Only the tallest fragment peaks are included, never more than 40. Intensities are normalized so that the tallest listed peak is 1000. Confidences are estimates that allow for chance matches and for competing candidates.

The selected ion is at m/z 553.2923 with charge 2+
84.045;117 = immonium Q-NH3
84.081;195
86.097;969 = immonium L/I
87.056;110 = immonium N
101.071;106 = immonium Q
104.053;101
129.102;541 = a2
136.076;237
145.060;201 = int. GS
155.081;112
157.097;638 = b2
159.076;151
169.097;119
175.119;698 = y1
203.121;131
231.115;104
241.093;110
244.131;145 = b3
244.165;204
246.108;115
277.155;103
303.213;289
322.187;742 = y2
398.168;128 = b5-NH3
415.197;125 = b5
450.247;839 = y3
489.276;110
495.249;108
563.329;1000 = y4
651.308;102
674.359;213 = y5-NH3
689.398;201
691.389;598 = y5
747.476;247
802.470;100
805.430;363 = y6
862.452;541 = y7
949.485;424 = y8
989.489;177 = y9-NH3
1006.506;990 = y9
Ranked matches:
#1 VGSGNQLQFR - 99%
Mods: none | Theoretical neutral mass: 1104.5676 Da | Matched intensity: 77% | Precursor neutral mass: 1104.570 Da

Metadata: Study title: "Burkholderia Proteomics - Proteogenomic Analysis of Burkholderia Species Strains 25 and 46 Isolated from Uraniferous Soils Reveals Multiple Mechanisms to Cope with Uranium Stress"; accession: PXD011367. The sample originates from Burkholderia sp. H5.7(2011). Conditions of this sample: strain: SRS-46; genome: SAMN08567954; material: cells; treatment: uranyl nitrate; dose: 1000 µM uranium; time: 1 day; medium: 4 M medium with 0.04% yeast extract. The peptides result from digestion with trypsin. Measured on Q Exactive.